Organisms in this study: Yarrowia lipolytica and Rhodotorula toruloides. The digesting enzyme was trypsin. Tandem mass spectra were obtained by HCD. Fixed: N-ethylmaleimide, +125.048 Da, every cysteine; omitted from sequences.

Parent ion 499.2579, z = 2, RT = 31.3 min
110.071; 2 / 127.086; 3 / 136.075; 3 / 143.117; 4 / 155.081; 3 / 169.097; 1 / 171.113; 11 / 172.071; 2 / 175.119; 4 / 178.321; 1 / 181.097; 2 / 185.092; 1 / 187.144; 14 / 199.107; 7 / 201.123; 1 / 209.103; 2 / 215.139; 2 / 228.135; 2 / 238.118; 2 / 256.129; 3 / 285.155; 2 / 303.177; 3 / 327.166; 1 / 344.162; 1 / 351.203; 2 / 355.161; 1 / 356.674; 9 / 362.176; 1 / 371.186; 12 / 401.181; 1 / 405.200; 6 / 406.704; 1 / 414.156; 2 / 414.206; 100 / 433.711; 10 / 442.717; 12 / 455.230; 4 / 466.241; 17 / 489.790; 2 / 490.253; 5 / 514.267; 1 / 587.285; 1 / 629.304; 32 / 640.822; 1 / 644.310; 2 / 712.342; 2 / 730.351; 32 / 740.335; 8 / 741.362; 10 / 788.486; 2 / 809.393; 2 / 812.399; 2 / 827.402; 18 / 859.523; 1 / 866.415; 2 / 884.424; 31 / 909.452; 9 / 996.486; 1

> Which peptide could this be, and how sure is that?
  LGPTYYQR [0.99]

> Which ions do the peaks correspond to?
127.09 internal GP-CO, 136.08 Imm-Y, 143.12 a2, 155.08 internal GP, 171.11 b2, 175.12 y1, 181.10 internal PT-H2O, 199.11 internal PT, 238.12 internal GPT-H2O, 256.13 internal GPT, 303.18 y2, 351.20 b4-H2O, 356.67 y5-H2O(2+), 405.20 y6-H2O(2+), 414.21 y6(2+), 433.71 y7-H2O(2+), 442.72 y7(2+), 466.24 y3, 490.25 prec-H2O(2+), 514.27 b5-H2O, 629.30 y4, 712.34 y5-H2O, 730.35 y5, 809.39 y6-H2O, 827.40 y6, 866.42 y7-H2O, 884.42 y7